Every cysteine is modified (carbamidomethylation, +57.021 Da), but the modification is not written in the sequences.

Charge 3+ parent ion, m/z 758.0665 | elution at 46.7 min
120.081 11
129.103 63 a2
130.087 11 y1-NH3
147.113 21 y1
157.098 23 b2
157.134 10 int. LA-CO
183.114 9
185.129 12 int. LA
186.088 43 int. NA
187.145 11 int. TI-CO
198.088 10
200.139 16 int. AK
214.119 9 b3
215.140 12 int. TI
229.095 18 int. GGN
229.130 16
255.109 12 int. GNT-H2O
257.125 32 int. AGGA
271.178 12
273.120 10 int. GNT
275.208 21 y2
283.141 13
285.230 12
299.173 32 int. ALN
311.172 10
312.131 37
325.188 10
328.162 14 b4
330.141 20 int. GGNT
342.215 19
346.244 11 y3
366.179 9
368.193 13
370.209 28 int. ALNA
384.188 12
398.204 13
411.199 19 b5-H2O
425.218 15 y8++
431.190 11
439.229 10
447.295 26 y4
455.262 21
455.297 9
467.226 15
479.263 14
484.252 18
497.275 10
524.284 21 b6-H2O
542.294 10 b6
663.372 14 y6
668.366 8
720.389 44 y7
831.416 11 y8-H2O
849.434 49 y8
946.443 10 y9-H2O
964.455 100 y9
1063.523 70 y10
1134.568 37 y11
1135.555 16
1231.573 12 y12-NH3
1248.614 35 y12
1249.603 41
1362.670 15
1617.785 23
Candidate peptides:
  VGGNTILAGGALNAVDEGSETAKK | very strong, 99%
Modified residues: none
Elemental formula: C95H162N28O36
Calculated monoisotopic mass: 2271.1707 Da
Error: +3.1 ppm
Explained intensity: 68%
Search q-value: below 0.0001
Protein match: Urocanate reductase (FUT82_04145, A0A0B7GRK1)
Position in protein: 175-198
Order taken from the database: V1-G2, T5-I6, L7-L12, S19-E20

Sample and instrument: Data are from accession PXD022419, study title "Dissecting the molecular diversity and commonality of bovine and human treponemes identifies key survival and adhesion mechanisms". Conditions of this sample: material: cell pellet. The digesting enzyme was trypsin. Analysis was carried out on Q Exactive.